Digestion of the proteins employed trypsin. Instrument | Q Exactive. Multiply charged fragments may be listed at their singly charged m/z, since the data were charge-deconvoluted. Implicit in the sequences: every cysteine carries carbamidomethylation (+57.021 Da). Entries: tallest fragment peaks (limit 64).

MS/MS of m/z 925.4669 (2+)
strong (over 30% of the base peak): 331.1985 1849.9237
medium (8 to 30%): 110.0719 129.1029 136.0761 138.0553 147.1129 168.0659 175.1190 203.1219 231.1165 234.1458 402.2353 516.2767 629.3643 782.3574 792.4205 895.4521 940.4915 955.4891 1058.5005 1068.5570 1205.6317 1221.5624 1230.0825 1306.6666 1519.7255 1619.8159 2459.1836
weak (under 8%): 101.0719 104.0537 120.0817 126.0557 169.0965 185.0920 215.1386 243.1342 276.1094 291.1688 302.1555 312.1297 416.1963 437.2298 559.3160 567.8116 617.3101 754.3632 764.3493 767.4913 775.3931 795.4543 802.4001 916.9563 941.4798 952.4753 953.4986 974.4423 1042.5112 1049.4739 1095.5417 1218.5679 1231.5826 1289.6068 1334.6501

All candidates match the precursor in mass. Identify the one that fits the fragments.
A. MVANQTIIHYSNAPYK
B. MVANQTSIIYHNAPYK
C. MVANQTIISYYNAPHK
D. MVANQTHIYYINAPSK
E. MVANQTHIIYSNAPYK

Option D, MVANQTHIYYINAPSK. Totals of matched b and y ions: 7 for A, 7 for B, 7 for C, 21 for D and 11 for E.

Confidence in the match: confident
Assignments: immonium Q at 101.0719 | immonium M at 104.0537 | immonium H at 110.0719 | y1-H2O+ at 129.1029 | immonium Y at 136.0761 | y1+ at 147.1129 | internal AP at 169.0965 | internal PS at 185.0920 | a2+ at 203.1219 | b2+ at 231.1165 | y2+ at 234.1458 | b3+ at 302.1555 | y3+ at 331.1985 | y4+ at 402.2353 | b4+ at 416.1963 | y5+ at 516.2767 | y6+ at 629.3643 | a7+ at 754.3632 | b7-H2O+ at 764.3493 | y7-NH3+ at 775.3931 | b7+ at 782.3574 | y7+ at 792.4205 | b8+ at 895.4521 | precursor-NH3++ at 916.9563 | y8+ at 955.4891 | b9+ at 1058.5005 | y9+ at 1068.5570 | y10+ at 1205.6317 | b10+ at 1221.5624 | y11+ at 1306.6666 | b11+ at 1334.6501 | b13+ at 1519.7255 | y14+ at 1619.8159 | precursor+ at 1849.9237